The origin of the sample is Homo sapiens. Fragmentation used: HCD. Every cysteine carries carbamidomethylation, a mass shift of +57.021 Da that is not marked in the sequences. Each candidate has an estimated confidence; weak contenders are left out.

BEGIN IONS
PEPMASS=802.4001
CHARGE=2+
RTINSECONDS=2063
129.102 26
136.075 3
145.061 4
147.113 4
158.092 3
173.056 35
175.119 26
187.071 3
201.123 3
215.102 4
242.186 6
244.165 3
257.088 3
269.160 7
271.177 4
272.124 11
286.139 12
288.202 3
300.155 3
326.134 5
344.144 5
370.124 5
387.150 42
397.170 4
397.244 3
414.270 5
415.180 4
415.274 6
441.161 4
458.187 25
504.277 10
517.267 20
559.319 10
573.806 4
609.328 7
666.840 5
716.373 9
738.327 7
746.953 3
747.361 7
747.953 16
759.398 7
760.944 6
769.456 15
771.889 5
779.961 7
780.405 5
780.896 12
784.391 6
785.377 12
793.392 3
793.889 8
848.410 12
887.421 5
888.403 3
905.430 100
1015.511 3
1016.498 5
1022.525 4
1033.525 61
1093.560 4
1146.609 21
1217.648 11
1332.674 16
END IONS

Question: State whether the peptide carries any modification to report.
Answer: Yes, it is modified: carbamylation on the N-terminus.

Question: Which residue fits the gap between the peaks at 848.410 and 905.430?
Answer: A difference of 57.020 is observed; it matches glycine (G), residue mass 57.021.

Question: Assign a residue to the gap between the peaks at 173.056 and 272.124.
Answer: Spacing 99.068 -> valine (V), residue mass 99.068.

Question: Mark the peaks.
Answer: 175.119 (y1); 504.277 (y4); 747.361 (y6); 848.410 (y7); 905.430 (y8); 1033.525 (y9); 517.267 (y9^2+); 1146.609 (y10); 573.806 (y10^2+); 1217.648 (y11); 609.328 (y11^2+); 1332.674 (y12); 666.840 (y12^2+); 716.373 (y13^2+); 173.056 (b1); 272.124 (b2); 387.150 (b3); 458.187 (b4); 158.092 (y1-17); 887.421 (y8-18); 888.403 (y8-17); 1015.511 (y9-18); 1016.498 (y9-17); 145.061 (a1); 793.392 (precursor-18^2+); 793.889 (precursor-17^2+); 187.071 (internal-DA); 201.123 (internal-SL); 215.102 (internal-VD); 242.186 (internal-LK); 286.139 (internal-VDA); 300.155 (internal-DAL)

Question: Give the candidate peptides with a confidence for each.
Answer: (carb)-EVDALKGTNESLER (95%)

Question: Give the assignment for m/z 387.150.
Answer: The ion observed at m/z 387.150 is b3. It represents the first 3 residues (EVD), charge 1+.